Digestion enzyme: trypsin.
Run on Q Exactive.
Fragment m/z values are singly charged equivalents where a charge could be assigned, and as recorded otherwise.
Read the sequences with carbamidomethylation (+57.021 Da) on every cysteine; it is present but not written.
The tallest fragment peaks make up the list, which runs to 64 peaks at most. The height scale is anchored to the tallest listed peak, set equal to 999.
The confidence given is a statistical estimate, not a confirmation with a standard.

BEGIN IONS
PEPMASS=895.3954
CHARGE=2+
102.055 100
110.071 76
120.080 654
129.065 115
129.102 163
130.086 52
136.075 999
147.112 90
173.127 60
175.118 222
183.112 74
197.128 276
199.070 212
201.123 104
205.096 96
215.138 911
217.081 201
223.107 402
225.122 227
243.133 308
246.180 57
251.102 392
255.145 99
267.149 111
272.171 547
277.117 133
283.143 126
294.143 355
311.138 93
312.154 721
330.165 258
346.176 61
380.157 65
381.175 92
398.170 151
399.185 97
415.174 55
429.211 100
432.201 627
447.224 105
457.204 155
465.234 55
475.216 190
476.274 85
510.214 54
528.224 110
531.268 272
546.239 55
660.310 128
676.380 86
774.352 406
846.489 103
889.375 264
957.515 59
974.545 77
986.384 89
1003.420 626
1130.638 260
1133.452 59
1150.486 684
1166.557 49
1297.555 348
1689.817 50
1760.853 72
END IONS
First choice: EISYFFNDNEVCPR (0.99)
Chemical formula: C79H112N20O26S
Calculated monoisotopic mass: 1788.7777 Da
Explained intensity: 73%
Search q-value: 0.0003
Neutral mass: 1788.776 Da
Order not fixed by the main ion series: E1-I2
Fragment annotation: 102.055 (a1) | 120.080 (F immonium) | 136.075 (Y immonium) | 173.127 (internal IS-28) | 175.118 (y1) | 183.112 (internal IS-18) | 201.123 (internal IS) | 215.138 (a2) | 223.107 (internal SY-28) | 225.122 (b2-18) | 243.133 (b2) | 251.102 (internal SY) | 255.145 (y2-17) | 272.171 (y2) | 283.143 (internal YF-28) | 311.138 (internal YF) | 312.154 (b3-18) | 330.165 (b3) | 380.157 (internal SYF-18) | 398.170 (internal SYF) | 415.174 (y3-17) | 432.201 (y3) | 475.216 (b4-18) | 531.268 (y4) | 660.310 (y5) | 774.352 (y6) | 889.375 (y7) | 1003.420 (y8) | 1133.452 (y9-17) | 1150.486 (y9) | 1297.555 (y10)